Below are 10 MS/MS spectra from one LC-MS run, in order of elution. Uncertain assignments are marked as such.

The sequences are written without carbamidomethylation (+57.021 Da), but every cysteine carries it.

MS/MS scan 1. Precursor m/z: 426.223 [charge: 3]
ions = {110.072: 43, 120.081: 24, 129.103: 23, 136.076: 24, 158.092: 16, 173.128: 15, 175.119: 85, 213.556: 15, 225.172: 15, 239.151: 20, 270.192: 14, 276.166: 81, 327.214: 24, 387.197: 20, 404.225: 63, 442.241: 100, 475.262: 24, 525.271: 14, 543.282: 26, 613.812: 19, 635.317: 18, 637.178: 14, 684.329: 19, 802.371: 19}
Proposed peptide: none found

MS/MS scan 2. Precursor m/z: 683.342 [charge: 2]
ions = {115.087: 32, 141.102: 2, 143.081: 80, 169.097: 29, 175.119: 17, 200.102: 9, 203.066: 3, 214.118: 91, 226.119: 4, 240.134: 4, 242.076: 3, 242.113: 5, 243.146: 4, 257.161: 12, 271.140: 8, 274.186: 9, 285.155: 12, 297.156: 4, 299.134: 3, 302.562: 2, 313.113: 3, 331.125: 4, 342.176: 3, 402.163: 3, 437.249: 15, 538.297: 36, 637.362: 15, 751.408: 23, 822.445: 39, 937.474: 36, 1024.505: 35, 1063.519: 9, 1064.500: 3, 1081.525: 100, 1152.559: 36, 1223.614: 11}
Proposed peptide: no confident match

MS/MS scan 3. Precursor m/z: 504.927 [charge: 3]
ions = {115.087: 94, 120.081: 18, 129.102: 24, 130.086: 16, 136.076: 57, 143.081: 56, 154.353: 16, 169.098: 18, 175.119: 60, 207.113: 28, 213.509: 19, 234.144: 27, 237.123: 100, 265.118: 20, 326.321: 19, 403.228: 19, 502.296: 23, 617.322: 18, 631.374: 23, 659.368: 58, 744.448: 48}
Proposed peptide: AAELREEPDVLDR, probability 0.80 / AGSLADDNPAVVLDR, probability 0.05
More than one sequence is compatible with the scan.
Peak labels, assuming the first: 115.09 is a2, 143.08 is b2, 175.12 is y1, 403.23 is y3, 502.30 is y4, 617.32 is y5

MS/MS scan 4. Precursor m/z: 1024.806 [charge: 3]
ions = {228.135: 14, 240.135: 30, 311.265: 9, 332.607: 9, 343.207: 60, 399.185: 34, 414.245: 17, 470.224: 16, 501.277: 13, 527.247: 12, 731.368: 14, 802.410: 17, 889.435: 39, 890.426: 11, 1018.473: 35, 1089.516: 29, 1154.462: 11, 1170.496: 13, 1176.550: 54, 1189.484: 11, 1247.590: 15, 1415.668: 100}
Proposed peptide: unassigned

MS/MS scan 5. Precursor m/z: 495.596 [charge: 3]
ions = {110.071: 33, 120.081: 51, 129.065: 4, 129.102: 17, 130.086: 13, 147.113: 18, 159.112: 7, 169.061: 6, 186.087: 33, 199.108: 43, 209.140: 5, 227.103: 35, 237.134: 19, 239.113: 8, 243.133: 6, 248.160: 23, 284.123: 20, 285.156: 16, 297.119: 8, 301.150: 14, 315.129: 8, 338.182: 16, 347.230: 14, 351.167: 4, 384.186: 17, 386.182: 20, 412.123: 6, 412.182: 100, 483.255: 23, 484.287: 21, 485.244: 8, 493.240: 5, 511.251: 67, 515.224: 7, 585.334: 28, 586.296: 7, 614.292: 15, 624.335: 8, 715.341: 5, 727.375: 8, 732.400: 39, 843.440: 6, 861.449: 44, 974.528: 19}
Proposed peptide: PEGQVLEFTHVTK, probability 0.99
Elemental formula: C67H105N17O21
Intensity explained: 90%
Peak labels: 110.07 is Imm-H, 120.08 is Imm-F, 129.10 is y1-H2O, 130.09 is y1-NH3, 147.11 is y1, 186.09 is int. GQ, 199.11 is a2, 209.14 is int. HV-CO, 227.10 is b2, 237.13 is int. HV, 239.11 is int. TH, 243.13 is int. LE, 248.16 is y2, 284.12 is b3, 285.16 is int. GQV, 297.12 is int. EGQ-H2O, 315.13 is int. EGQ, 338.18 is int. THV, 347.23 is y3, 384.19 is a4, 386.18 is int. FTH, 412.18 is b4, 483.26 is a5, 484.29 is y4, 493.24 is b5-H2O, 511.25 is b5, 515.22 is int. EFTH, 585.33 is y5, 624.34 is b6, 732.40 is y6, 843.44 is y7-H2O, 861.45 is y7, 974.53 is y8

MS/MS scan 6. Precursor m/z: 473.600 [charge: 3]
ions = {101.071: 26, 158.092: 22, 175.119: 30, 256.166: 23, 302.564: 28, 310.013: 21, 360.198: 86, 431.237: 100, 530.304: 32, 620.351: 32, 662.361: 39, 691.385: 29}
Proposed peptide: SGPVHALVQVAGGAR, probability 0.90
Elemental formula: C61H103N21O18
Intensity explained: 72%
Peak labels: 101.07 is Imm-Q, 158.09 is y1-NH3, 175.12 is y1, 360.20 is y4, 431.24 is y5, 530.30 is y6, 662.36 is b7

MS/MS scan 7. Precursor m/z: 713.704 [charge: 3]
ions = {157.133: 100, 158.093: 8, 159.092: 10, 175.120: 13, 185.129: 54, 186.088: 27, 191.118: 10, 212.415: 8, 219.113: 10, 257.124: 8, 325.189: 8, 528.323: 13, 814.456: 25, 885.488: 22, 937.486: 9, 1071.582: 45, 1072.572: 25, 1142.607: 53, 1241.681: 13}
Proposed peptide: unassigned

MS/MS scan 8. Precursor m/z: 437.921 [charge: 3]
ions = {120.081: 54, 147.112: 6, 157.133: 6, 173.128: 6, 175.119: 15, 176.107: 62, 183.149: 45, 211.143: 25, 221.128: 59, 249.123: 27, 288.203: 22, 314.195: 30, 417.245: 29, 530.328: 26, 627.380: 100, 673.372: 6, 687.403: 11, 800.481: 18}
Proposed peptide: RAAAAPTKEQLR, probability 0.45 / PLAANEKGELLR via the M+1 peak, probability 0.10
More than one sequence is compatible with the scan.
Peak labels, assuming the first: 175.12 is y1, 221.13 is b5(2+), 288.20 is y2

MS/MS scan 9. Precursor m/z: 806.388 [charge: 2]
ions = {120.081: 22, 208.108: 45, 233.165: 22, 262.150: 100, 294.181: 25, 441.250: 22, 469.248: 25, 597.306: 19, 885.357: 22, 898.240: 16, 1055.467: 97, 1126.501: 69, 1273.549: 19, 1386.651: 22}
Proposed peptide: QPLFAGIEYSEDSR, probability 0.90
Elemental formula: C71H106N18O25
Intensity explained: 80%
Peak labels: 120.08 is Imm-F, 208.11 is b2-H2O, 262.15 is y2, 469.25 is b4-NH3, 597.31 is b6-NH3, 885.36 is y7, 1055.47 is y9, 1126.50 is y10, 1386.65 is y12

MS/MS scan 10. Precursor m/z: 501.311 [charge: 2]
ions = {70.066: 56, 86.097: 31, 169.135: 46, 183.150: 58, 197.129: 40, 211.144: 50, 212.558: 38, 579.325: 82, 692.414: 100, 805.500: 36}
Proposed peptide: VPLITGVFR, probability 0.90
Elemental formula: C48H80N12O11
Intensity explained: 93%
Peak labels: 70.07 is Imm-P, 86.10 is Imm-L/I, 169.14 is a2, 183.15 is int. PL-CO, 197.13 is b2, 211.14 is int. PL, 579.33 is y5, 692.41 is y6, 805.50 is y7

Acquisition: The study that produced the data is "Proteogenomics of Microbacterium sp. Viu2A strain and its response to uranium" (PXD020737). This sample is of Microbacterium sp. origin. The sample: strain: Viu2A. Protein digestion was performed with trypsin. Instrument of acquisition: Q Exactive HF.